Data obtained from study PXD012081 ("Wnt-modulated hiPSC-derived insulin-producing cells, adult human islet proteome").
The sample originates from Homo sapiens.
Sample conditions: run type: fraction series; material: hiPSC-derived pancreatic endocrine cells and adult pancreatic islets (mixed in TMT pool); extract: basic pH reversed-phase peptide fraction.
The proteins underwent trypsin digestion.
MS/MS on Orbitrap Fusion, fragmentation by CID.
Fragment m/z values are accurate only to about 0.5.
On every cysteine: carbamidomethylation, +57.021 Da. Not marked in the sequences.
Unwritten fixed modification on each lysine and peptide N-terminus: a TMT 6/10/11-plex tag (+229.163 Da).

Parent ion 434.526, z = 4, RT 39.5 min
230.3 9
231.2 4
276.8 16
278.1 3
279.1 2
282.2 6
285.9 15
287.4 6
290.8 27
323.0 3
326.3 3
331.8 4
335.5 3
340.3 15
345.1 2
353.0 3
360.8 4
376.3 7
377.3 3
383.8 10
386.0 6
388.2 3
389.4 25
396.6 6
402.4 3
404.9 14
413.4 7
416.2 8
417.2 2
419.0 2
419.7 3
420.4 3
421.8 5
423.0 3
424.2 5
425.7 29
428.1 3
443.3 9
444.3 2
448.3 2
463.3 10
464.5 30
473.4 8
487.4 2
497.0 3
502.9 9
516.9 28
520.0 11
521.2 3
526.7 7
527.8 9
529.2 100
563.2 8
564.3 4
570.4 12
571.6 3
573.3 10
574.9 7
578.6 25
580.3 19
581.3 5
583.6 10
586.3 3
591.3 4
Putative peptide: VNHVEKPPK
Certainty: 99%
Other candidates: nothing close
Bond coverage: 7 of 8 | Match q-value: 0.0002 | Source protein: Microtubule-associated protein 1B (MAP1B, P46821) | Residues: 571-579 | Observed mass: 1734.075 Da | Order not shown by the fragments: V1-N2
Fragment matches: y3(2+) (285.9), b3(2+) (290.8), b4(2+) (340.3), y1 (376.3), b5(2+) (404.9), b2 (443.3), b2 13C (444.3), y4(2+) (464.5), y2 (473.4), y5(2+) (529.2), y3 (570.4), y3 13C (571.6), y6(2+) (578.6), b3 (580.3), b3 13C (581.3), b6(2+) (583.6)